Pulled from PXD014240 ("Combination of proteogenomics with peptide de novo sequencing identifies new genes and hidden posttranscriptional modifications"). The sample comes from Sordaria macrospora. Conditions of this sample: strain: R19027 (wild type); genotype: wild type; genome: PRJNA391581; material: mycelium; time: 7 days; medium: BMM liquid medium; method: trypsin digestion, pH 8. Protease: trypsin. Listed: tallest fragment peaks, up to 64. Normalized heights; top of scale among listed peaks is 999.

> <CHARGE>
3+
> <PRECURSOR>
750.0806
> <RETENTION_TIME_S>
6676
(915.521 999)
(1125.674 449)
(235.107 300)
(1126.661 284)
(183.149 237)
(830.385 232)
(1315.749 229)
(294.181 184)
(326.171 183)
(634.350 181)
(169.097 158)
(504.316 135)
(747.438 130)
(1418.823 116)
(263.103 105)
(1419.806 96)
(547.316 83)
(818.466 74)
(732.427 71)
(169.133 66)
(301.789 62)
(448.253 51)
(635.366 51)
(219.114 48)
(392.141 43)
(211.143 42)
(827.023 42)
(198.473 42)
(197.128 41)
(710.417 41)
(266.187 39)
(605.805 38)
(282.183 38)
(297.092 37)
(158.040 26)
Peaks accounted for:
m/z 448.253: y(4)
m/z 547.316: y(5) +V
m/z 634.350: y(6) +S
m/z 747.438: y(7) +L
m/z 818.466: y(8) +A
m/z 915.521: y(9) +P
m/z 1125.674: y(11) +PL
m/z 1418.823: y(14) +PPV
m/z 263.103: b(2) +DF
m/z 392.141: b(3) +E
m/z 830.385: b(7)
m/z 235.107: a(2)
m/z 169.097: internal-PA
m/z 169.133: internal-PV-CO
m/z 183.149: internal-LP-CO
m/z 197.128: internal-PV
m/z 211.143: internal-LP
m/z 294.181: internal-PPV
m/z 326.171: internal-EPV
m/z 504.316: internal-PPVPL
Peptide: DFEPVELPPVPLPALSVSSVR
Probability: 0.99
Other contenders: none in contention
Precursor error: +2.2 ppm | Share of listed intensity explained: 77% | Backbone bonds with an ion: 10 of 20 | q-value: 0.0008 | Species: Sordaria macrospora | Neutral mass: 2247.220 Da | Termini: one end was not made by the enzyme | Order not fixed by the main ion series: D1-F2, P4-L7, P8-V10, P11-L12, S18-R21